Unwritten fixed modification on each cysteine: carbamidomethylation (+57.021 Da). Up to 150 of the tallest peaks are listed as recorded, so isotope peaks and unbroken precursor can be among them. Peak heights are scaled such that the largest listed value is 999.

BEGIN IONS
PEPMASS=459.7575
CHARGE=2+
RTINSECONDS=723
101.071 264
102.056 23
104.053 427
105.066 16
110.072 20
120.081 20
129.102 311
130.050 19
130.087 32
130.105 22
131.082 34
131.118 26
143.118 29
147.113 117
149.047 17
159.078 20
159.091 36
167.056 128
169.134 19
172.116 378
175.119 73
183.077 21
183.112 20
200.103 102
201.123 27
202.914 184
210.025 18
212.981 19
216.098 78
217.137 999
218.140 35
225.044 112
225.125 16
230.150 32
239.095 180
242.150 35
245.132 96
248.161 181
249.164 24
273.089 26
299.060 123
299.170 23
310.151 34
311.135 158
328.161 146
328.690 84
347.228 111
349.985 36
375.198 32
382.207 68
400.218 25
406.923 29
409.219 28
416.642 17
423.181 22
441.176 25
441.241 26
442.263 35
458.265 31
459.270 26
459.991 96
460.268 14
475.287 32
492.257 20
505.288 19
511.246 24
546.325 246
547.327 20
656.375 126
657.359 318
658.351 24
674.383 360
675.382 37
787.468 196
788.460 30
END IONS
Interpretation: MLQAQVTK - 0.99
Mods: none
Molecular formula: C39H71N11O12S
Calculated mass: 917.5004 Da
Backbone bonds with an ion: 7 of 7
Source protein: Cilia- and flagella-associated protein 70 (CFAP70, Q5T0N1)
Precursor neutral mass: 917.500 Da
Order not shown by the fragments: none
Peak annotations: 101.071 imm. Q; 104.053 imm. M; 129.102 y1-H2O; 130.087 y1-NH3; 130.105 y1-H2O M+1; 147.113 y1; 183.112 int(VT-H2O); 200.103 int(QA); 201.123 int(VT); 217.137 a2; 218.140 a2 M+1; 230.150 y2-H2O; 242.150 int(LQ); 245.132 b2; 248.161 y2; 249.164 y2 M+1; 299.170 int(AQV); 328.161 int(QAQ); 328.690 y6-H2O^2; 347.228 y3; 400.218 int(AQVT); 475.287 y4; 546.325 y5; 547.327 y5 M+1; 656.375 y6-H2O; 657.359 y6-NH3; 674.383 y6; 675.382 y6 M+1; 787.468 y7

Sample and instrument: The sample analysed here came from Homo sapiens. Conditions of this sample: material: ejaculated spermatozoa. The digesting enzyme was trypsin. The experiment used HCD for fragmentation.